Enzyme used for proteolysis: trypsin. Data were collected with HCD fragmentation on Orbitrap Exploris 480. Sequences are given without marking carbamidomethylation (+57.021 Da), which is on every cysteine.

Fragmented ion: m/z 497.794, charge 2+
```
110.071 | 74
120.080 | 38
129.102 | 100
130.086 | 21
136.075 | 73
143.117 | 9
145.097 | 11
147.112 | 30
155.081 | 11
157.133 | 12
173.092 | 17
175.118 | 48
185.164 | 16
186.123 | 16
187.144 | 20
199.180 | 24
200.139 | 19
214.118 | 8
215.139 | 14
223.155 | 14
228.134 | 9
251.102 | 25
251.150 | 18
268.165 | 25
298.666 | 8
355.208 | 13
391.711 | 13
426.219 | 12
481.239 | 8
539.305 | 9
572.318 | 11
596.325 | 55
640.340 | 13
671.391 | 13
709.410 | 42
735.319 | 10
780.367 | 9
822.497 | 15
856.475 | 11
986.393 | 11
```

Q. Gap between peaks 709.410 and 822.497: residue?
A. The gap equals 113.087 and corresponds to leucine or isoleucine (L/I), which has a residue mass of 113.084.

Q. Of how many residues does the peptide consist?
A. Its length is 9 residues.

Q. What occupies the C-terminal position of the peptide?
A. Arginine, i.e. R.

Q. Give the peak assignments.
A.
mz,ion
175.118,y1
539.305,y4
596.325,y5
298.666,y5^2
709.410,y6
355.208,y6^2
822.497,y7
173.092,b2
155.081,b2-18
268.165,b3-18
145.097,a2
110.071,imm. H

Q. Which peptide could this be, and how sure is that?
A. ATILGHVQR
Certainty: 99%

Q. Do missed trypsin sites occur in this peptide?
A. No missed sites.

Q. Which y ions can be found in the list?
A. y1, y4, y5, y6 and y7.

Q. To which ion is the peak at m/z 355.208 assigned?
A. For m/z 355.208, the assignment is y6^2: the last 6 residues (LGHVQR), charge 2+.

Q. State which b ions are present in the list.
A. b2.